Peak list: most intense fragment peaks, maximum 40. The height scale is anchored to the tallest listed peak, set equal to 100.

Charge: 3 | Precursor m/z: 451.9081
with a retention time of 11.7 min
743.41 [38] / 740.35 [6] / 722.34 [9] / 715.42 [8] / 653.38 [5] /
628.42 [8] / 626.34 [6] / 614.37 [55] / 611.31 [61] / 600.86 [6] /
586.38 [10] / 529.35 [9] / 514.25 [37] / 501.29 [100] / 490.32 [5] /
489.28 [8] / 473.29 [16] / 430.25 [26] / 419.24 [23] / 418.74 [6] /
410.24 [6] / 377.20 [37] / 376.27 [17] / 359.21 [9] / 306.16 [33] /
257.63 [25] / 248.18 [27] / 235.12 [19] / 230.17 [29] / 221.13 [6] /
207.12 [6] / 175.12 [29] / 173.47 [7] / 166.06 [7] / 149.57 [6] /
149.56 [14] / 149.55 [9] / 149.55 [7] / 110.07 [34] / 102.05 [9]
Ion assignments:
102.05,Imm-E
110.07,Imm-H
175.12,y_1
207.12,internal PH-28
230.17,cleaved tag
235.12,internal PH
257.63,y_4^2
306.16,y_2
359.21,b_1
377.20,y_3
430.25,b_2
473.29,a_3
501.29,b_3
514.25,y_4
586.38,a_4
611.31,y_5
614.37,b_4
715.42,a_5
722.34,y_6-18
740.35,y_6
743.41,b_5
Potential peptides: {"(+229.16)-EAALEPHAMR": "very strong"}
Modifications: a TMT 6/10/11-plex tag on the N-terminus | Chemical formula: C55[13C]4H97N16[15N]O17S | Mass error: -3.6 ppm | Backbone bonds with an ion: 9 of 9 | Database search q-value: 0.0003 | Protein match: Condensin complex subunit 2 (CTHT_0053810, G0SBJ6) | Taxon: Chaetomium thermophilum
Probably co-isolated: (+229.16)-TVVVVHSAGVR (3+), giving y_5 489.28, b_3 529.35, y_6 626.34, b_4 628.42

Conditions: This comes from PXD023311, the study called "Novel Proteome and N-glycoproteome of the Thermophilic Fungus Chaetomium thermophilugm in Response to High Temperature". In terms of species, the sample is from Thermochaetoides thermophila. Conditions of this sample: strain: CGMCC 3.17990; material: mycelium; medium: CCM medium; time: 3 days growth; temperature: 30, 50 and 55 °C mixed in one TMT set; fraction: 8. Digestion protease: trypsin. How were the spectra acquired? On Q Exactive Plus, using HCD.